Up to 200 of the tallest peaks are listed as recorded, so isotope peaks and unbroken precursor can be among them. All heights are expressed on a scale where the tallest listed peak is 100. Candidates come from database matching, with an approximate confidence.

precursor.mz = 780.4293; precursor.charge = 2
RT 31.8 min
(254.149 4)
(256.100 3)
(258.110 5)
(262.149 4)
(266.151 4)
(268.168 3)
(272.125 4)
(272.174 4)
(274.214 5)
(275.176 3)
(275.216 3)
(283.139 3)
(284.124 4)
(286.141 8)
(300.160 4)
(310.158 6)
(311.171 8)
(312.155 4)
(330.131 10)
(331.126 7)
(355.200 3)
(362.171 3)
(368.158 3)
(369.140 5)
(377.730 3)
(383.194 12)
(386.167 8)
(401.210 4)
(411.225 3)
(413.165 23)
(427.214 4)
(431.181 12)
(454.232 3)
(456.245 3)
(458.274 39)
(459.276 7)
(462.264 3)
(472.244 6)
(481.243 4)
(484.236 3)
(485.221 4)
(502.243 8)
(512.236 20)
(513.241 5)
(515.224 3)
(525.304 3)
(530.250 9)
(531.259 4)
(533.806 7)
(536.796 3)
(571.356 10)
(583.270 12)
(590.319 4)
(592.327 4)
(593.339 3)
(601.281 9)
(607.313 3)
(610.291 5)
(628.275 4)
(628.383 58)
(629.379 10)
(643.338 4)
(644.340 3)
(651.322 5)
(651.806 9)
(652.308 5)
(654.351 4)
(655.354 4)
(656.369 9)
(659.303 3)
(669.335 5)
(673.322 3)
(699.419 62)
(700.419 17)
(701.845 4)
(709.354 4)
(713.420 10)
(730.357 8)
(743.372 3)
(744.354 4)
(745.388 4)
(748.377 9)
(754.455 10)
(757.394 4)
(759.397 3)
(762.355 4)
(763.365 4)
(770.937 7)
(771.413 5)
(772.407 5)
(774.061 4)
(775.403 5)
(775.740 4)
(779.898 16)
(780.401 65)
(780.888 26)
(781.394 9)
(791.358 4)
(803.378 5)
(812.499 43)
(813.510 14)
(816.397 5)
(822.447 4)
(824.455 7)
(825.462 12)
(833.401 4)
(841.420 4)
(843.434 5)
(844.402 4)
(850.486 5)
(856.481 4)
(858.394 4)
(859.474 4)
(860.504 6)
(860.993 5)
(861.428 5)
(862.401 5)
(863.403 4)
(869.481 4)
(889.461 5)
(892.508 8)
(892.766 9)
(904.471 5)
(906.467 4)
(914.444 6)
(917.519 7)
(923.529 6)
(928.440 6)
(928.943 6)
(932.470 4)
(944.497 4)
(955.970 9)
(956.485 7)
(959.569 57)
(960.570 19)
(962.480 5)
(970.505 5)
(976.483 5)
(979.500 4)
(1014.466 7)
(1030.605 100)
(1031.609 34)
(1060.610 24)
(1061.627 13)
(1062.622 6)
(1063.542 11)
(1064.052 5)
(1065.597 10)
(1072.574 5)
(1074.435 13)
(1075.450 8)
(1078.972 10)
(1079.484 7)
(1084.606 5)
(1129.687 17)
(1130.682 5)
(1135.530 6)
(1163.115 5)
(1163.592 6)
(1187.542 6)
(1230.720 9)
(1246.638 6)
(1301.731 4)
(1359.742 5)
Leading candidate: AEETVAFLAGLPVSR (90%)
Elemental formula: C70H114N18O22 | Mass error: +5.5 ppm | Intensity explained: 42% | Organism: Myxococcus xanthus | Neutral mass: 1558.844 Da
Fragment assignments: 262.149 -> y2 | 458.274 -> y4 | 571.356 -> y5 | 628.383 -> y6 | 699.419 -> y7 | 812.499 -> y8 | 959.569 -> y9 | 1030.605 -> y10 | 1129.687 -> y11 | 1230.720 -> y12 | 1359.742 -> y13 | 330.131 -> b3 | 431.181 -> b4 | 530.250 -> b5 | 601.281 -> b6 | 861.428 -> b8 | 932.470 -> b9 | 413.165 -> b4-H2O | 512.236 -> b5-H2O | 583.270 -> b6-H2O | 843.434 -> b8-H2O | 771.413 -> prec-H2O++ | 268.168 -> GLP internal | 459.276 -> y4 isotope | 513.241 -> b5-H2O isotope | 700.419 -> y7 isotope | 960.570 -> y9 isotope | 1031.609 -> y10 isotope | 1130.682 -> y11 isotope

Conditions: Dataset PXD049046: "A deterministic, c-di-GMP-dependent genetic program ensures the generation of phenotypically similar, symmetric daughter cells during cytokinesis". Sample: Myxococcus xanthus. Recorded for this sample: material: cells; treatment: biotin 100 µM and cephalexin 35 µg/ml; time: 4 h; medium: 1% CTT liquid medium; extract: streptavidin enrichment of biotinylated proteins, on-bead tryptic digest. The protein sample was treated with trypsin for digestion. Mass spectrometer Orbitrap Exploris 480, fragmentation HCD.